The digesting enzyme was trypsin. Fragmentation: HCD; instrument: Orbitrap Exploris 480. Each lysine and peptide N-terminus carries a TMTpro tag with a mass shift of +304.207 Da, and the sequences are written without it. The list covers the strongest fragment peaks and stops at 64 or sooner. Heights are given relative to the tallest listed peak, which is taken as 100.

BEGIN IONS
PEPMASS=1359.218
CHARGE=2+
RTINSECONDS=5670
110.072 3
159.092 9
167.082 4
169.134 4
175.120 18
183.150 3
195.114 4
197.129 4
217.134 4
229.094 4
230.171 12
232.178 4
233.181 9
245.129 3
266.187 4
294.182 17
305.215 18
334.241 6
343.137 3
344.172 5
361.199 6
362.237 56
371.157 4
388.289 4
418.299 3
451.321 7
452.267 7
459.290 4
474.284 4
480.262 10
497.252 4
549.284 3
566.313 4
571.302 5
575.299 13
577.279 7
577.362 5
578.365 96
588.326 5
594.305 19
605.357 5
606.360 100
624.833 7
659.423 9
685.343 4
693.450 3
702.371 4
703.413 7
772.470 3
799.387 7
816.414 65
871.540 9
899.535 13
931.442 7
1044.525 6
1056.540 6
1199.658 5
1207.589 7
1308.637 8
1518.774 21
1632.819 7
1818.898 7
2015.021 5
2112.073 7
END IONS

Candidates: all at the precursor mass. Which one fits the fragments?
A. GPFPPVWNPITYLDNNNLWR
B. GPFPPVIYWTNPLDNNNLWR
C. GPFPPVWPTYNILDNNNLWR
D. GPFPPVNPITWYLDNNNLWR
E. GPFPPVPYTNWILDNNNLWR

Option A.

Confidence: 99%
Labelled peaks:
Imm-W 159.092
PV-CO internal 169.134
y1 175.120
PP internal 195.114
PV internal 197.129
PF-CO internal 217.134
NN internal 229.094
PF internal 245.129
PPV internal 294.182
whole tag 305.215
a1 334.241
NNN internal 343.137
y2-NH3 344.172
y2 361.199
b1 362.237
b2 459.290
y3 474.284
PPVW internal 480.262
PVWN internal 497.252
y4-NH3 571.302
a3 578.365
y4 588.326
PPVWN internal 594.305
b3 606.360
y5-NH3 685.343
y5 702.371
b4 703.413
y6-NH3 799.387
y6 816.414
a6 871.540
b6 899.535
y7 931.442
y8 1044.525
y17²⁺ 1056.540
b8 1199.658
y9 1207.589
y10 1308.637
y12 1518.774
y13 1632.819
y14 1818.898
y16 2015.021
y17 2112.073